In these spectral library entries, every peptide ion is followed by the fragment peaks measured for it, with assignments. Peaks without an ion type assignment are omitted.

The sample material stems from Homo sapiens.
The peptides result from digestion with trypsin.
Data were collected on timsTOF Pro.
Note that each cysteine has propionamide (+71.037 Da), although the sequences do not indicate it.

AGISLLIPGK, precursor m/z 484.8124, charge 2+
```text
284.1586 32 <y3-NH3>;
296.1955 43 <internal ISL-H2O>;
301.1873 999 <y3>;
311.1721 220 <b4-H2O>;
314.2099 96 <internal ISL>;
329.1836 88 <b4>;
371.2314 32 <internal GISL>;
396.2628 93 <y4-H2O>;
414.2731 248 <y4>;
424.2570 107 <b5-H2O>;
442.2625 65 <b5>;
475.8011 34 <precursor-H2O²⁺>;
527.3583 292 <y5>;
537.3458 78 <b6-H2O>;
555.3511 79 <b6>;
640.4408 170 <y6>;
709.4570 30 <y7-H2O>;
727.4724 699 <y7>;
897.5763 76 <y9>
```
Certainty: 99%

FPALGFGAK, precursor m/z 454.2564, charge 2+
```text
245.1296 53 <b2>;
262.1202 31 <internal GFG>;
275.1754 89 <y3>;
316.1671 45 <b3>;
339.2055 69 <internal PALG>;
380.7229 267 <y8²⁺>;
422.2417 73 <y4>;
479.2613 565 <y5>;
543.2909 81 <internal PALGFG>;
592.3453 655 <y6>;
663.3815 999 <y7>;
760.4334 447 <y8>
```
Certainty: 99%

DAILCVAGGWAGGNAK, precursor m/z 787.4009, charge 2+
```text
272.1592 52 <a3>;
300.1579 316 <b3>;
389.2155 66 <y4>;
413.2403 228 <b4>;
446.2382 230 <y5>;
500.2485 42 <y6-NH3>;
517.2733 201 <y6>;
559.2901 61 <a5>;
581.2806 77 <y12²⁺>;
587.2872 153 <b5>;
637.8226 82 <y13²⁺>;
703.3553 90 <y7>;
760.3756 151 <y8>;
817.3938 597 <y9>;
888.4315 999 <y10>;
987.4968 443 <y11>;
1161.5448 468 <y12>;
1274.6255 181 <y13>
```
Certainty: 99%